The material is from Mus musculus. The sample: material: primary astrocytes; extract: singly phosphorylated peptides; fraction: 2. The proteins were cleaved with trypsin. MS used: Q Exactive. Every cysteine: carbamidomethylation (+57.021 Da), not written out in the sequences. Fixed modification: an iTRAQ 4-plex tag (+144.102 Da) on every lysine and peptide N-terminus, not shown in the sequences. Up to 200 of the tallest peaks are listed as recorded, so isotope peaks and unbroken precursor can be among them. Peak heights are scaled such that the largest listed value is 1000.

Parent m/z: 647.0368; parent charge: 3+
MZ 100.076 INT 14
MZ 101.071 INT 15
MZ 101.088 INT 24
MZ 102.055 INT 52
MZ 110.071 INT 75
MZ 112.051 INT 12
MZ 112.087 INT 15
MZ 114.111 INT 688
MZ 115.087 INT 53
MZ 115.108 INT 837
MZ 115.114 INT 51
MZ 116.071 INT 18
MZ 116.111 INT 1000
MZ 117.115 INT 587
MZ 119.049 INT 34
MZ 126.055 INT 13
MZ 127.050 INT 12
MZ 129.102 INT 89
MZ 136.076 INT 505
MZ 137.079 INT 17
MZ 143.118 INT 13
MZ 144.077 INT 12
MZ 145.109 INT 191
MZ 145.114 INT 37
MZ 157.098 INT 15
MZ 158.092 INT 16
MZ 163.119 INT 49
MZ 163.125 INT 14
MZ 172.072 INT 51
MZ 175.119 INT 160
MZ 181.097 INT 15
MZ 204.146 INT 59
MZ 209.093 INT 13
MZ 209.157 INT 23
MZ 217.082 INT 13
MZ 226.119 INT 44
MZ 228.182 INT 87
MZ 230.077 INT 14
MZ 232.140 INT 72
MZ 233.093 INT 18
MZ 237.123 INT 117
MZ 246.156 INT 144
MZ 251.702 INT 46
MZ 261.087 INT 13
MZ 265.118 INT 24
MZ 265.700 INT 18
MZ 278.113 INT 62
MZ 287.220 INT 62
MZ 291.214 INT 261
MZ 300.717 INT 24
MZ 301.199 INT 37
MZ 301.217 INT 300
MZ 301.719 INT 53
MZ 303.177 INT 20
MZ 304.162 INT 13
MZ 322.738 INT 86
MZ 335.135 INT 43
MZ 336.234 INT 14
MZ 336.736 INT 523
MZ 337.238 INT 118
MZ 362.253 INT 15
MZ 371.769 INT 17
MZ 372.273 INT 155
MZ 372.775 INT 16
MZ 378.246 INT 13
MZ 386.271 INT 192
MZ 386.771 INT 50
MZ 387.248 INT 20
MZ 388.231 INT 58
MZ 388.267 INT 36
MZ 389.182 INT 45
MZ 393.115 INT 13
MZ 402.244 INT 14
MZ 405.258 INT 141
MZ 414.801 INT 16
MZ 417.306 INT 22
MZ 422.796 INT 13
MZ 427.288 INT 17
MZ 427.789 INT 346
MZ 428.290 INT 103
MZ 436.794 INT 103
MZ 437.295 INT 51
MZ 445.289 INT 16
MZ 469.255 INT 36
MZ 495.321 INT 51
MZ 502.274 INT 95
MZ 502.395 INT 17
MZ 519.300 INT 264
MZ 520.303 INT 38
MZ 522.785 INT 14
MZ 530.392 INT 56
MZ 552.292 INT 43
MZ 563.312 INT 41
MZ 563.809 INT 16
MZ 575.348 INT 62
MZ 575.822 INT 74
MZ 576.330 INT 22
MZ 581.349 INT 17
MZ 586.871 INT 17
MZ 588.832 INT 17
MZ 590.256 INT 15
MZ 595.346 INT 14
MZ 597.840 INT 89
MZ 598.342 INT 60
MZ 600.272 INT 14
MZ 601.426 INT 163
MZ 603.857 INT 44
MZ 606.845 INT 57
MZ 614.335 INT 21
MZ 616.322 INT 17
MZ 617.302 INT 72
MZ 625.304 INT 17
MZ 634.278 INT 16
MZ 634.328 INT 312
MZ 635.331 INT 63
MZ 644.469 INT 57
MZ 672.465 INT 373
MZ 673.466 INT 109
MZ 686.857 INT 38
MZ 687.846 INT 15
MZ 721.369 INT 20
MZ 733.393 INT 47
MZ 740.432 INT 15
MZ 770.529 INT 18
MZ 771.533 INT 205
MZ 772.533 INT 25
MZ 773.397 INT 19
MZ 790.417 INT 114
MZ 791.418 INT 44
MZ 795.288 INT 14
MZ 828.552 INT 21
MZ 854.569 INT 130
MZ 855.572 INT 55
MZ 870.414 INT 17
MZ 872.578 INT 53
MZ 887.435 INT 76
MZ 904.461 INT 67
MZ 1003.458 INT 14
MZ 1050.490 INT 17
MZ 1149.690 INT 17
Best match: KLAAVTYNGVDNNK
Posterior probability: 0.99
Calculated monoisotopic mass: 1938.0900 Da; Mass error: -0.7 ppm; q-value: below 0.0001; Taxon: Mus musculus; Order not shown by the fragments: none
Assigned peaks:
tag reporter	114.11
tag reporter	115.11
tag reporter	115.11
tag reporter	116.11
tag reporter	117.12
internal-GV-CO	129.10
imm Y	136.08
imm Y 13C	137.08
internal-NG-CO	144.08
cleaved tag	145.11
internal-GV	157.10
internal-NG	172.07
b(1)^2+	209.16
internal-DN	230.08
internal-TY-CO	237.12
internal-TY	265.12
b(2)^2+	265.70
internal-YN	278.11
y(1)	291.21
b(3)^2+	301.22
b(3)^2+ 13C	301.72
internal-YNG	335.14
b(4)^2+	336.74
b(4)^2+ 13C	337.24
b(5)^2+	386.27
b(5)^2+ 13C	386.77
y(2)-H2O	387.25
y(2)-NH3	388.23
y(2)	405.26
b(1)	417.31
b(6)-H2O^2+	427.79
b(6)-H2O^2+ 13C	428.29
b(6)^2+	436.79
b(6)^2+ 13C	437.30
y(3)-NH3	502.27
a(2)	502.40
y(3)	519.30
y(3) 13C	520.30
b(2)	530.39
b(8)^2+	575.35
b(9)-NH3^2+	595.35
b(3)	601.43
b(9)^2+	603.86
y(4)-H2O	616.32
y(4)-NH3	617.30
y(4)	634.33
y(4) 13C	635.33
a(4)	644.47
b(4)	672.47
b(4) 13C	673.47
y(5)	733.39
b(5)	771.53
b(5) 13C	772.53
y(6)-NH3	773.40
y(6)	790.42
y(6) 13C	791.42
b(6)-H2O	854.57
b(6)-H2O 13C	855.57
b(6)	872.58
y(7)-NH3	887.44
y(7)	904.46
y(8)-NH3	1050.49
b(8)	1149.69